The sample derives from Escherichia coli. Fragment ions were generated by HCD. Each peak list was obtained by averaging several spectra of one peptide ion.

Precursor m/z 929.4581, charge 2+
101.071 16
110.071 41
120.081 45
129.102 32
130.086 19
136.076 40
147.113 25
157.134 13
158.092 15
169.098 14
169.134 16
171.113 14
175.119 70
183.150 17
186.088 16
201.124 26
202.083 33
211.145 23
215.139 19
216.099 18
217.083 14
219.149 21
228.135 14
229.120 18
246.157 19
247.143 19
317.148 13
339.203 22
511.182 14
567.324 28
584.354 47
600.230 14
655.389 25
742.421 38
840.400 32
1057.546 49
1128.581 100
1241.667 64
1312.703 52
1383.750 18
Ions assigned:
* 101.07 = immonium Q
* 158.09 = y1-NH3
* 169.10 = internal-AP
* 175.12 = y1
* 183.15 = internal-PI-CO
* 202.08 = b2
* 211.15 = internal-PI
* 217.08 = internal-DT
* 246.16 = y2
* 339.20 = internal-PIQ
* 567.32 = y5-NH3
* 584.35 = y5
* 600.23 = b7-NH3
* 655.39 = y6
* 742.42 = y7
* 1057.55 = y9
* 1128.58 = y10
* 1241.67 = y11
* 1312.70 = y12
* 1383.75 = y13
Interpretation: NSGDTAALAEWSAPIQAR
Certainty: 99%
Calculated mass: 1856.9017 Da
Backbone bonds with an ion: 11 of 17
From protein: 5-methyltetrahydropteroyltriglutamate--homocysteine methyltransferase (metE, P25665)
Position in protein: 364-381
Order not fixed by the main ion series: N1-S2, G3-T5, E10-W11, P14-Q16